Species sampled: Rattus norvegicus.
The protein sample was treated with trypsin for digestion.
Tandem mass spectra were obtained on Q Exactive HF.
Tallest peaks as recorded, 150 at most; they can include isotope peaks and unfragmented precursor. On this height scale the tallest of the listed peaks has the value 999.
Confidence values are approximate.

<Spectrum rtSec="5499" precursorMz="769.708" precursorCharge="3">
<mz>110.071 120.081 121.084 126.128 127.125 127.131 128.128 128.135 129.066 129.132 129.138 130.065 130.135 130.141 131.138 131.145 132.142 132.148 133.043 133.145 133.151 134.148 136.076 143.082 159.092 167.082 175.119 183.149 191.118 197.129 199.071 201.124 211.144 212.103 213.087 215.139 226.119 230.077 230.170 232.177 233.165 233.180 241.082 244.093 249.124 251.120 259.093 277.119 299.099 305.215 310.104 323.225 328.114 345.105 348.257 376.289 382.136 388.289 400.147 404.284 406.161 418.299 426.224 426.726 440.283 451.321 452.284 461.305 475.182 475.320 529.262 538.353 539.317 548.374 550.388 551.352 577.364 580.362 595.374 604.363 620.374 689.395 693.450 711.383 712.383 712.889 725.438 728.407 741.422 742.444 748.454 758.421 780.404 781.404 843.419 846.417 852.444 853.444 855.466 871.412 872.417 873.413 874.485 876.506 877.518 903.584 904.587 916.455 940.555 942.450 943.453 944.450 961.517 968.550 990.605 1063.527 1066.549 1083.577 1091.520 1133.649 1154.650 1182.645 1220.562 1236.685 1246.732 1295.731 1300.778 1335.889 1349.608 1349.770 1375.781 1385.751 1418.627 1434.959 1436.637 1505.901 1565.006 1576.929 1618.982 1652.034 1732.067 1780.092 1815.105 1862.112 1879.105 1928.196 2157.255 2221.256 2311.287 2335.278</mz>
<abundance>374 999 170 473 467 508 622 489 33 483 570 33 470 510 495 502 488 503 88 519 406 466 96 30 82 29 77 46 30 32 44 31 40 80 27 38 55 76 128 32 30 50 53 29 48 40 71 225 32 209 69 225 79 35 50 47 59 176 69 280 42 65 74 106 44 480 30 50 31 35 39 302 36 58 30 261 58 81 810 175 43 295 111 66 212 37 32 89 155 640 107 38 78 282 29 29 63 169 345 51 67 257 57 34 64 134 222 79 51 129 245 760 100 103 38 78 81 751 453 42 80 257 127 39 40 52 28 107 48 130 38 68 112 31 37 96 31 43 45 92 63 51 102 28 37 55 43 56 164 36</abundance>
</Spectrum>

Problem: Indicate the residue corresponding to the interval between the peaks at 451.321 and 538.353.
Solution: Delta = 87.032; match: serine (S) (residue mass 87.032).

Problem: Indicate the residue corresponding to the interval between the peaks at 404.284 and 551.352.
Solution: Delta = 147.068; match: phenylalanine (F) (residue mass 147.068).

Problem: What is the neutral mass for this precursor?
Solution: In daltons, 2306.102, from (m/z − 1.00728) × 3.

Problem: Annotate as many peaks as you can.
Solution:
451.321	y1 +K[TMTpro]
538.353	y2 +S
595.374	y3 +G
742.444	y4 +F
404.284	b1 +[TMTpro]-V
551.352	b2 +F
711.383	b3 +C[Carbamidomethyl]
871.412	b4 +C[Carbamidomethyl]
942.450	b5 +A
577.364	y3-H2O
855.466	y5-H2O
376.289	a1
843.419	a4
406.161	internal FEE
120.081	Imm-F
133.043	Imm-C(cam)
305.215	cleaved tag
126.128	reporter
127.125	reporter
127.131	reporter
128.128	reporter
128.135	reporter
129.132	reporter
129.138	reporter
130.135	reporter
130.141	reporter
131.138	reporter
131.145	reporter
132.142	reporter
132.148	reporter
133.145	reporter
133.151	reporter
134.148	reporter
121.084	Imm-F 13C

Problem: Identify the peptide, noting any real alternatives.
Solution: [TMTpro]-VFC[Carbamidomethyl]C[Carbamidomethyl]AFEESMFGSK[TMTpro] (confident)

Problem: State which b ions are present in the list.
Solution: b1, b2, b3, b4 and b5.

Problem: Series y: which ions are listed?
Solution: y1, y2, y3 and y4.